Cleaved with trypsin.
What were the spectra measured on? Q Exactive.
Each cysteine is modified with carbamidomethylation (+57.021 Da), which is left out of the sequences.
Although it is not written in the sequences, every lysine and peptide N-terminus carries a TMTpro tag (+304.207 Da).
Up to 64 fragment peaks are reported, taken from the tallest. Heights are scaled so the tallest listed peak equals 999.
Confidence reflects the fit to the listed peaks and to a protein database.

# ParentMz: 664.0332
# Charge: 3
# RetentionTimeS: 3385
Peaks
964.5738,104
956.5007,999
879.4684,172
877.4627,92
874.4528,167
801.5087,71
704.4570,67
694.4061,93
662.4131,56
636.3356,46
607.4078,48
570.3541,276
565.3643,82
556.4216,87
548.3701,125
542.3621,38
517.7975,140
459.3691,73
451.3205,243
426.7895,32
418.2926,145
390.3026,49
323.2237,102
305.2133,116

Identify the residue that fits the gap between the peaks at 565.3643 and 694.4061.
The observed gap, 129.0418, agrees with the residue mass of glutamate (E), 129.0426.

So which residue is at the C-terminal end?
K, that is, lysine.

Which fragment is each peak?
mz,ion
956.5007,b(5)
451.3205,y(1)
418.2926,b(1)
517.7975,y(6)²⁺
548.3701,y(2)
305.2133,tag ion
694.4061,b(3)
565.3643,b(2)
662.4131,y(3)
390.3026,a(1)

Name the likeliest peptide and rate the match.
LFEFDTRDNPK (high, 99%)

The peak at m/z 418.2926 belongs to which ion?
The peak at m/z 418.2926 belongs to b(1), i.e. the first residue (L), charge 1+.

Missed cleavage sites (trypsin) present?
No cut occurred after R7, so the count is 1.